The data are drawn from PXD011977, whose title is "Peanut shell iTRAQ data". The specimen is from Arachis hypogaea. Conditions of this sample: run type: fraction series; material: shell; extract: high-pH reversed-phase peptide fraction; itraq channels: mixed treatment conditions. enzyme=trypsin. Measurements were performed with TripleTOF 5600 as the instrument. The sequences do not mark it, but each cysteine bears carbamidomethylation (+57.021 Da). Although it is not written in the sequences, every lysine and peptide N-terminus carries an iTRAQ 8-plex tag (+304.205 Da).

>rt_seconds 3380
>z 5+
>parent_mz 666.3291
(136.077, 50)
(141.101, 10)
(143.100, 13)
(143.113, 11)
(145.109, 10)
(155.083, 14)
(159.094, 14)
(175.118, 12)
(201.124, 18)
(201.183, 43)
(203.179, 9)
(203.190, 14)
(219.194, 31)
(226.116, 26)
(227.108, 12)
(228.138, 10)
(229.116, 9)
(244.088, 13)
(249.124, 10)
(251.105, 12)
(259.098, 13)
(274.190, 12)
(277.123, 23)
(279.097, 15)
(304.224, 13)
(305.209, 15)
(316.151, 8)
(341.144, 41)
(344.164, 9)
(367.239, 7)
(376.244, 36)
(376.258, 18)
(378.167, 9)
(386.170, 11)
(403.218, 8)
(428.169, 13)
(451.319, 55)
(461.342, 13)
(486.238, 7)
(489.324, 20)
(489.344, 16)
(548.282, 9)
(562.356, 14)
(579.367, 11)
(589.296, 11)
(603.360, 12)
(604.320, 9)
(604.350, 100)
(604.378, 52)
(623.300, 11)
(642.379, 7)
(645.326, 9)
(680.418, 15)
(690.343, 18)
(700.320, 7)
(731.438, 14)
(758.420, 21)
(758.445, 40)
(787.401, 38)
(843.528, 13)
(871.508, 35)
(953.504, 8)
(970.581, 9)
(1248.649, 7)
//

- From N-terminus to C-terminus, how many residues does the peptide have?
  Its length is 23 residues.

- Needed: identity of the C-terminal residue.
  It is lysine (K).

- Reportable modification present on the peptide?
  No, nothing to report.

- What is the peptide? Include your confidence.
  * ALDPGLVYDISPQDYFEFLCTQK (prob. 0.99)

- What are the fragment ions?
  136.077: imm. Y | 305.209: intact tag | 341.144: int. PQD | 376.244: b1 | 428.169: int. SPQD | 451.319: y1 | 461.342: a2 | 489.324: b2 | 562.356: y2-17 | 579.367: y2 | 604.350: b3 | 680.418: y3 | 758.445: b5 | 871.508: b6 | 953.504: y5 | 970.581: b7 | 1248.649: b9

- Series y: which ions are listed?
  y1, y2, y3 and y5.

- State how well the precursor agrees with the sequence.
  Calculated m/z 666.3472 implies an error of -27.1 ppm.

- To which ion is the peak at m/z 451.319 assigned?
  The signal at m/z 451.319 corresponds to y1, namely the last residue (K), charge 1+.

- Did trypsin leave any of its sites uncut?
  There are none.